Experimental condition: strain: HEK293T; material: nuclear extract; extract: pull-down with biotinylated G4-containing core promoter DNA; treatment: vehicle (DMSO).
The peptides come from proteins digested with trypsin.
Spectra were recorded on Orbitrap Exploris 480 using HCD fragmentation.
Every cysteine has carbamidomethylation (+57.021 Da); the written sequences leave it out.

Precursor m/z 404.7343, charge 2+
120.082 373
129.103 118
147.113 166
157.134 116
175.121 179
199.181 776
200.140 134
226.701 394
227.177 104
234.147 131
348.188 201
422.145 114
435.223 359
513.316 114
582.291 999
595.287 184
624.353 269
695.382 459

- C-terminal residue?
  Lysine, symbol K.

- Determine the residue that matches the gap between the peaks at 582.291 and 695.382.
  The residue mass of leucine or isoleucine (L/I) is 113.084, which matches the gap of 113.091.

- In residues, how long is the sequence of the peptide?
  The peptide is 7 residues long.

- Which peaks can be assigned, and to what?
  y1 +K = 147.113; y2 +S = 234.147; y3 +N = 348.188; y4 +S = 435.223; y5 +F = 582.291; y6 +I = 695.382; b2 +LI = 227.177; y1-H2O = 129.103; a2 = 199.181; Imm-F = 120.082

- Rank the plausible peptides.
  LIFSNSK - 90%

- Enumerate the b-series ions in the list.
  b2.

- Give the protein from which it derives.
  PH-interacting protein (PHIP, Q8WWQ0), residues 1387 to 1393.

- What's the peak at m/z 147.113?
  The signal at m/z 147.113 corresponds to y1, namely the last residue (K), charge 1+.

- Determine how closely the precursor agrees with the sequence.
  A theoretical m/z of 404.7318 puts the error at +6.2 ppm.